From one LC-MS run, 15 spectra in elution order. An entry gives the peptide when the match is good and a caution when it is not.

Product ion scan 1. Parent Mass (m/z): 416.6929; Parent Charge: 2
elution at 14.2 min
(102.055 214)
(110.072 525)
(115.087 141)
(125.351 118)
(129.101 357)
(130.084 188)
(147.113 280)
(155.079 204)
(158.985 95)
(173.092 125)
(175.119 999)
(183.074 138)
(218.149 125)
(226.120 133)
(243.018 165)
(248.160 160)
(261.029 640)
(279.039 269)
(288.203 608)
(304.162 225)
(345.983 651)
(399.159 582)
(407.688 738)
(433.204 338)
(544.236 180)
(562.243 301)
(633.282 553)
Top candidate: QAAEEER (confidence 0.95)
Bond coverage: 5 of 6
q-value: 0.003
Organism: Gallus gallus
Residues the ladder does not order: Q1-A2
Assigned peaks: 175.119 -> y1, 407.688 -> prec-H2O++, 633.282 -> y5, 433.204 -> y3, 562.243 -> y4, 304.162 -> y2, 102.055 -> imm E, 544.236 -> y4-H2O, 183.074 -> b2-NH3

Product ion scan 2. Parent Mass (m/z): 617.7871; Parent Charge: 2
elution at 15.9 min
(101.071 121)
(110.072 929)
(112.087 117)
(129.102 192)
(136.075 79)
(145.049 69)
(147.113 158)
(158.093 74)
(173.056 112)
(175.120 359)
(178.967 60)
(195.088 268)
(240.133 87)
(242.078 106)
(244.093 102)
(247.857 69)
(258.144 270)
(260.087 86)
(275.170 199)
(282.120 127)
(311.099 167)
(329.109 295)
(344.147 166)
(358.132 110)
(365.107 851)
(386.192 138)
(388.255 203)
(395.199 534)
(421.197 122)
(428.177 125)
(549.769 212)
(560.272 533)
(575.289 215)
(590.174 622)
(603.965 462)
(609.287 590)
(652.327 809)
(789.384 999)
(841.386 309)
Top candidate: DGSSVHSTTSTR (confidence 0.95)
Bond coverage: 6 of 11
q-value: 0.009
Organism: Gallus gallus
Residues the ladder does not order: S4-V5, S7-T11
Assigned peaks: 789.384 -> y7, 110.072 -> imm H, 652.327 -> y6, 395.199 -> y7++, 560.272 -> y11++, 175.120 -> y1, 329.109 -> b4-H2O, 386.192 -> y7-H2O++, 428.177 -> b5-H2O, 112.087 -> imm R-NH3, 173.056 -> b2, 242.078 -> b3-H2O, 260.087 -> b3, 158.093 -> y1-NH3

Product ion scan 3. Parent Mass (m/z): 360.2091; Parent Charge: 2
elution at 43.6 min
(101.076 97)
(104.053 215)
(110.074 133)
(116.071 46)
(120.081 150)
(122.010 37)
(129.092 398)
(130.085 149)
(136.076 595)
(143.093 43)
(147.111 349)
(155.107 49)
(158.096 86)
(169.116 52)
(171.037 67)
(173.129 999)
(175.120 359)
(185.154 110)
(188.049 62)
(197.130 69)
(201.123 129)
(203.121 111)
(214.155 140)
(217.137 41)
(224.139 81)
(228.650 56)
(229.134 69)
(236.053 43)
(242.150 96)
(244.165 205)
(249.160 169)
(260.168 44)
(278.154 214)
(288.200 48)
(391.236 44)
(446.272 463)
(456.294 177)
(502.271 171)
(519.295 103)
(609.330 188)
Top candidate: AVASFPK (confidence 0.45)
Assigned peaks: 147.111 -> y1, 244.165 -> y2, 120.081 -> imm F, 130.085 -> y1-NH3, 214.155 -> a3, 242.150 -> b3, 224.139 -> b3-H2O, 391.236 -> y3

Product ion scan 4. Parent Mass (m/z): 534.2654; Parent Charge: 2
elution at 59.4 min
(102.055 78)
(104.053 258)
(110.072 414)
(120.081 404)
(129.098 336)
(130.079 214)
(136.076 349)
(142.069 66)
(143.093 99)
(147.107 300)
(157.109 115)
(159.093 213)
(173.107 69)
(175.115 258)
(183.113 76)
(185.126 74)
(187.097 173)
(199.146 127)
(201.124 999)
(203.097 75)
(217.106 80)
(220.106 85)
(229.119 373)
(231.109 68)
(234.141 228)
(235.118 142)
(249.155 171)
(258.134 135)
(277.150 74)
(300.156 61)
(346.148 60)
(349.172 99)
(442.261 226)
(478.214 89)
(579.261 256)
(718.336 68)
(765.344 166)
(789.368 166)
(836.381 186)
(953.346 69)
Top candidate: TDLFLEDSK (confidence 0.60)
Assigned peaks: 120.081 -> imm F, 234.141 -> y2, 349.172 -> y3, 478.214 -> y4, 102.055 -> imm E

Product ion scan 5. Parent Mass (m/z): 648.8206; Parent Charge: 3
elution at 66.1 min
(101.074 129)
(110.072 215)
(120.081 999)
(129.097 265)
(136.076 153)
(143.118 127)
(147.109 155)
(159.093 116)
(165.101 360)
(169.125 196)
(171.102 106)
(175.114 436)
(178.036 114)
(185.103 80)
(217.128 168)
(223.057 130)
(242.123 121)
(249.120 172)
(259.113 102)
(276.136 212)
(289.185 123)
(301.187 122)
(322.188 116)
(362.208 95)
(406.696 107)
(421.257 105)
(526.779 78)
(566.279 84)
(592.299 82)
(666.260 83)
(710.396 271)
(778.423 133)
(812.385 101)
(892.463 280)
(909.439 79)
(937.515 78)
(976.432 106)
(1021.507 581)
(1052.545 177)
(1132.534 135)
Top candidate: unidentified

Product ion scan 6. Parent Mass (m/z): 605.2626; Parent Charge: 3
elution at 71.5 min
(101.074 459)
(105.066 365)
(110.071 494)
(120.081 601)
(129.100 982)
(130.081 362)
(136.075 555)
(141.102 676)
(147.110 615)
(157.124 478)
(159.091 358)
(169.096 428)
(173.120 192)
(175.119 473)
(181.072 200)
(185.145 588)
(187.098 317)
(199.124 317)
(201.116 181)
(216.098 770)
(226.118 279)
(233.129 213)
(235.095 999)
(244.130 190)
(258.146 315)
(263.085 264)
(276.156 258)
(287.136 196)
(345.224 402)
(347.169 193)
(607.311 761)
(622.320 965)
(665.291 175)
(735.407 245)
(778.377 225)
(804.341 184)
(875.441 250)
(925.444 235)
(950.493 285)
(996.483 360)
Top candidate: APPYEEHWSYYDEK (confidence 0.60)
Assigned peaks: 141.102 -> a2, 136.075 -> imm Y, 110.071 -> imm H, 169.096 -> b2, 159.091 -> imm W, 258.146 -> y2-H2O, 276.156 -> y2, 804.341 -> y6

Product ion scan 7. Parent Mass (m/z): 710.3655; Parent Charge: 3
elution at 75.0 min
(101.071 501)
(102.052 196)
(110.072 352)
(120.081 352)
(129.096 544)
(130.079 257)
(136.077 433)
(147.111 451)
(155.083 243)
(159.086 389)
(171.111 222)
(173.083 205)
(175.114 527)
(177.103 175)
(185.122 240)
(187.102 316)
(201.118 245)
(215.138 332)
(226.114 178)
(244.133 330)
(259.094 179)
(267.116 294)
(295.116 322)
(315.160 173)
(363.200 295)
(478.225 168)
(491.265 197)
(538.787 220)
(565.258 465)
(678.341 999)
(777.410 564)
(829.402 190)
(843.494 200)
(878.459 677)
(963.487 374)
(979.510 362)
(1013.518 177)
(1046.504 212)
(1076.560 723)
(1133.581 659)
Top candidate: not identified
Some peaks fit a peptide that may have been co-isolated: GDIGPTTVLSDSTR, charge 2, m/z 709.86; its peaks: 363.200 -> y3, 478.225 -> y4, 565.258 -> y5, 678.341 -> y6, 777.410 -> y7, 878.459 -> y8, 979.510 -> y9, 1076.560 -> y10, 1133.581 -> y11

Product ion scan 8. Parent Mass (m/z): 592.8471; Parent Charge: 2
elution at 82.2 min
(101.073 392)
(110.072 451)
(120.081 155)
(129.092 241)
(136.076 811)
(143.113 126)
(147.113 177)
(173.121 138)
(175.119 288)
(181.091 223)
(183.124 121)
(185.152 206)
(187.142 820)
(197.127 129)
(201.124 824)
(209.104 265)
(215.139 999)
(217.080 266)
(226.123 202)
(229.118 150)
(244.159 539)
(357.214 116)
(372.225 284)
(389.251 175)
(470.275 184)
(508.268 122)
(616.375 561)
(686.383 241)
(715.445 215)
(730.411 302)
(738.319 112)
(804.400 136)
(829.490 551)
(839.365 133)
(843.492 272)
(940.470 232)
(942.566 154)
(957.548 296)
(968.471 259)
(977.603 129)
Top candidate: EIVLNTASLPK (confidence 0.65)
Assigned peaks: 215.139 -> a2, 616.375 -> y6, 730.411 -> y7, 843.492 -> y8, 147.113 -> y1, 942.566 -> y9
Likely interfering peptide: DLQNVNITLR, charge 2, m/z 593.33; its peaks: 175.119 -> y1, 229.118 -> b2, 389.251 -> y3, 715.445 -> y6, 829.490 -> y7, 957.548 -> y8

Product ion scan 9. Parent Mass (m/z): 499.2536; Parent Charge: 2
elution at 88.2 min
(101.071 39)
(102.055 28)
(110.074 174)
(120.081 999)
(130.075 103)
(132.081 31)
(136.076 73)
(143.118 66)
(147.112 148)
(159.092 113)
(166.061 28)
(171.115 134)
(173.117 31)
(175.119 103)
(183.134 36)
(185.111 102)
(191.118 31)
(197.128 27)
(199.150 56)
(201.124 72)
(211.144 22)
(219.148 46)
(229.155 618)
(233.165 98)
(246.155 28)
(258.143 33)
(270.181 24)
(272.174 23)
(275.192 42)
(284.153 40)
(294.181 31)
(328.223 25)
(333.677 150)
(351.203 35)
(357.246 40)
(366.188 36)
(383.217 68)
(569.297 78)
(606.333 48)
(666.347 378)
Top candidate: (ac)-AAFPWHAR (confidence 0.85)
Bond coverage: 5 of 7
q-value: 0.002
Organism: Gallus gallus
Residues the ladder does not order: A1-F3
Assigned peaks: 120.081 -> imm F, 666.347 -> y5, 110.074 -> imm H, 333.677 -> y5++, 159.092 -> imm W, 175.119 -> y1, 569.297 -> y4, 383.217 -> y3, 366.188 -> y3-NH3, 246.155 -> y2

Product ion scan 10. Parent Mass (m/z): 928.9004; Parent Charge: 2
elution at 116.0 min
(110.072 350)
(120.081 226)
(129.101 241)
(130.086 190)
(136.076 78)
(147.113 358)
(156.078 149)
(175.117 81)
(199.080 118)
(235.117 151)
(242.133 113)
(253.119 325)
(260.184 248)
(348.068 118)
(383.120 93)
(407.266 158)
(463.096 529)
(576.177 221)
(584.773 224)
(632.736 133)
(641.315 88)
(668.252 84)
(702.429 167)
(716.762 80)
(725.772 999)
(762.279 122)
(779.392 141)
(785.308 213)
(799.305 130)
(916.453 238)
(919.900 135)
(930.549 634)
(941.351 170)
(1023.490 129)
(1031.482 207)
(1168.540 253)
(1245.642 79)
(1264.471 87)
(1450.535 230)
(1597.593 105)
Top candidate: no reliable match

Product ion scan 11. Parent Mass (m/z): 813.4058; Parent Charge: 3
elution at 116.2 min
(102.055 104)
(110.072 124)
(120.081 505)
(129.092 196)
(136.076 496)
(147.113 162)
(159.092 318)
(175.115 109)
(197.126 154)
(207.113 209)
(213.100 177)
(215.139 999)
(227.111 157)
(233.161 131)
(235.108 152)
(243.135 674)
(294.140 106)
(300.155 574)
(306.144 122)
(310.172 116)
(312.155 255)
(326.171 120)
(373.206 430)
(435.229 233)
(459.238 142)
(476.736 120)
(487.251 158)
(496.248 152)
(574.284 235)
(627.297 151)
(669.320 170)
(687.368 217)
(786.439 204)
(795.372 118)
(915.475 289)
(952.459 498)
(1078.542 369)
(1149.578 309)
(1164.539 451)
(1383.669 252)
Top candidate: not identified
Some peaks fit a peptide that may have been co-isolated: EISFAYEVLSNPEK, charge 2, m/z 813.41; its peaks: 147.113 -> y1, 243.135 -> b2, 373.206 -> y3, 487.251 -> y4, 574.284 -> y5, 687.368 -> y6, 786.439 -> y7, 915.475 -> y8, 1078.542 -> y9, 1149.578 -> y10

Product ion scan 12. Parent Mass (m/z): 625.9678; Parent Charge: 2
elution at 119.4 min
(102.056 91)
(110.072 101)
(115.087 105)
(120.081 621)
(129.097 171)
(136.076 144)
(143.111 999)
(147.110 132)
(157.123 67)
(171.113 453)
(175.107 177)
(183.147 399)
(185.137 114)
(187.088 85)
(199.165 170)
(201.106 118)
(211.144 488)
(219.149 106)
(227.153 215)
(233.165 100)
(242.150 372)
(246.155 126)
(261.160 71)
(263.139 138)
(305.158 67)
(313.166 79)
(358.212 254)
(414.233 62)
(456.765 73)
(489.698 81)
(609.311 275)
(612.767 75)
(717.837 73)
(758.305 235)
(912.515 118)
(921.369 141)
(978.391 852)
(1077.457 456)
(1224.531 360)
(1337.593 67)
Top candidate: unknown
Some peaks fit a peptide that may have been co-isolated: GIAAEPLFVGYC(mmts)PHEAR, charge 3, m/z 625.97; its peaks: 171.113 -> b2, 242.150 -> b3, 246.155 -> y2, 609.311 -> y5, 758.305 -> y6, 921.369 -> y7, 978.391 -> y8, 1077.457 -> y9, 1224.531 -> y10

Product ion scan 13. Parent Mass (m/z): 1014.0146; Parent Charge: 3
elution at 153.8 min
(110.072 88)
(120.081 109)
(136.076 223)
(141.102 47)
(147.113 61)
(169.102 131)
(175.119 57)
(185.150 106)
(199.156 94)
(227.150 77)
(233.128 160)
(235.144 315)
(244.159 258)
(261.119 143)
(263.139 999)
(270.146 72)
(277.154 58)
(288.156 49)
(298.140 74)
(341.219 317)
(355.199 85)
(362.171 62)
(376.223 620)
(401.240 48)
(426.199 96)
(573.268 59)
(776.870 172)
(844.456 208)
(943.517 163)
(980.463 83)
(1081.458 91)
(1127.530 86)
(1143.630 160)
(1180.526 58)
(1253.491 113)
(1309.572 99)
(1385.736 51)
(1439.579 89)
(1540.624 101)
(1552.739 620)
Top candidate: no reliable match

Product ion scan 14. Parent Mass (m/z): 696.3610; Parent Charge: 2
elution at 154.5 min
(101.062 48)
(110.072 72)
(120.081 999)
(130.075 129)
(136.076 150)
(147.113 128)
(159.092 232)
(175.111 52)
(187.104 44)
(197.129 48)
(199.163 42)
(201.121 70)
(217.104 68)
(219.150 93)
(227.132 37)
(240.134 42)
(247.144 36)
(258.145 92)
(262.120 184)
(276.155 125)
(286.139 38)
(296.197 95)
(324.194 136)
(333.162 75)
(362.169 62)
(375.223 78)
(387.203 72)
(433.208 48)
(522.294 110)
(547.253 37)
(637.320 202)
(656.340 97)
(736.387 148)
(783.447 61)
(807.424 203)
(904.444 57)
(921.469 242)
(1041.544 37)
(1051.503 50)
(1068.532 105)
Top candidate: DLGLWRLC(mmts)LEK (confidence 0.60)
Assigned peaks: 159.092 -> imm W, 807.424 -> y6, 147.113 -> y1, 276.155 -> y2, 258.145 -> a3, 201.121 -> a2, 286.139 -> b3

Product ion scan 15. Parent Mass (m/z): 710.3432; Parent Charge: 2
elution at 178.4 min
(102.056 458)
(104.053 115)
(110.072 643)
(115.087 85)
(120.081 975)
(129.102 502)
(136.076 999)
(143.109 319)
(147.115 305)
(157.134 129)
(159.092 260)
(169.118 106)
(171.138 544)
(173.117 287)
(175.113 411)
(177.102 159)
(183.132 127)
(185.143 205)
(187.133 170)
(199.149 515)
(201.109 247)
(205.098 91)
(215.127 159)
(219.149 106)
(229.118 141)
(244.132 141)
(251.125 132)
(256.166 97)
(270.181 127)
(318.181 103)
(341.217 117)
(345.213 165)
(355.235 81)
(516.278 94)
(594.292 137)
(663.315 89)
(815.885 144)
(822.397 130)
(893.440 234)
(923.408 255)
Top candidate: none found

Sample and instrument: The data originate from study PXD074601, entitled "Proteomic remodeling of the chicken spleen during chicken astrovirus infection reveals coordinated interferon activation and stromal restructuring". The sample originates from Gallus gallus. The sample: strain: specific-pathogen-free White Leghorn; material: spleen; time: 4 days post-infection. Digestion enzyme: trypsin. Source instrument: Q Exactive.